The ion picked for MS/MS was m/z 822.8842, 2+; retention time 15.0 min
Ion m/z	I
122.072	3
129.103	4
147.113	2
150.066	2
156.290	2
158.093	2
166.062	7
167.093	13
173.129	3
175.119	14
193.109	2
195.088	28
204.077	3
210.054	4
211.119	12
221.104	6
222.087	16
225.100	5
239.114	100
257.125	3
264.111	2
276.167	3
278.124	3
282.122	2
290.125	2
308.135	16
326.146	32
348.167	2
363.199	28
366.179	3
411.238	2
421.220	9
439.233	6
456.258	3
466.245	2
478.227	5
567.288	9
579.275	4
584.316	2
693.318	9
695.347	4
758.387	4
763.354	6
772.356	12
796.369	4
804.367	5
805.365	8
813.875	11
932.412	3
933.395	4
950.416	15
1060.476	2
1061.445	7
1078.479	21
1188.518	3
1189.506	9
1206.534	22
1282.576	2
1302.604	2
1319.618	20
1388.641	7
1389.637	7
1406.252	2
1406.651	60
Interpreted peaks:
158.093: y(1)-NH3
175.119: y(1)
211.119: a(2)
221.104: b(2)-H2O
225.100: internal-HS
239.114: b(2)
257.125: internal-QQ
276.167: y(2)
308.135: b(3)-H2O
326.146: b(3)
363.199: y(3)
411.238: a(4)
421.220: b(4)-H2O
439.233: b(4)
478.227: y(4)
567.288: b(5)
579.275: y(5)
693.318: y(6)
695.347: b(6)
763.354: y(13)-H2O++
772.356: y(13)++
813.875: precursor-H2O++
932.412: y(8)-H2O
933.395: y(8)-NH3
950.416: y(8)
1060.476: y(9)-H2O
1061.445: y(9)-NH3
1078.479: y(9)
1188.518: y(10)-H2O
1189.506: y(10)-NH3
1206.534: y(10)
1282.576: b(11)
1302.604: y(11)-NH3
1319.618: y(11)
1388.641: y(12)-H2O
1389.637: y(12)-NH3
1406.651: y(12)
Proposed sequence: THSLQQQENTDSTR
Reliability: 99%
PTMs: none
Chemical formula: C64H105N23O28
Calculated mass: 1643.7499 Da
Mass error: +2.4 ppm
Intensity explained: 78%
Backbone bonds with an ion: 12 of 13
Protein: Intermediate filament protein ifb-1 (ifb-1, Q19289)
Position in protein: 445-458
Measured neutral mass: 1643.754 Da

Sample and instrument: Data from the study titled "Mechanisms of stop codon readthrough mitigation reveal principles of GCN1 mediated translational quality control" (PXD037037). Species in the dataset: Caenorhabditis elegans and Homo sapiens. Enzyme: trypsin. Spectra from Q Exactive HF, fragmentation method HCD.